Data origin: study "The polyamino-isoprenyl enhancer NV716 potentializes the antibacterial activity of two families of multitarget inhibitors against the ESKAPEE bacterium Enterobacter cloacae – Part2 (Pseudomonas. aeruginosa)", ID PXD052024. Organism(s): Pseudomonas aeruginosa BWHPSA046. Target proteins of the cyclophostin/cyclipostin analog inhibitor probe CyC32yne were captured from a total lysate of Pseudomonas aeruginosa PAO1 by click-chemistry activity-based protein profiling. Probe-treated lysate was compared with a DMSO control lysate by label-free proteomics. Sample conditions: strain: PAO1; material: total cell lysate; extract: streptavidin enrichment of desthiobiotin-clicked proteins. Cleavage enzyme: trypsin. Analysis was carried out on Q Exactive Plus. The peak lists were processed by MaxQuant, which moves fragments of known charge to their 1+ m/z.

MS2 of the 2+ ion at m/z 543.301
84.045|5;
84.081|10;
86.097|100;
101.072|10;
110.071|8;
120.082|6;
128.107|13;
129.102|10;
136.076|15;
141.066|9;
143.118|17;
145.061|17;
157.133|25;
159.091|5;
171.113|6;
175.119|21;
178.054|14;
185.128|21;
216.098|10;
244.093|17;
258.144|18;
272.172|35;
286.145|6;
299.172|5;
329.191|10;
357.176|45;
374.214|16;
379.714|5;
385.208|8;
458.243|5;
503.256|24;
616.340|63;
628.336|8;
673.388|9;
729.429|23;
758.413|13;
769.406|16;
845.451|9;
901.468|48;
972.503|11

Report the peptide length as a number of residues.
Length: 9 residues.

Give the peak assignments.
y1	175.119
y3	374.214
y4	503.256
y5	616.340
y6	729.429
y7	901.468
y8	972.503
b2	185.128
b3	357.176
a2	157.133
AD[Carbamidomethyl]-CO internal	216.098
AD[Carbamidomethyl] internal	244.093
E-H2O immonium	84.045
L/I immonium	86.097
Q immonium	101.072

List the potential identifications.
LAD[Carbamidomethyl]LLEAQR [good]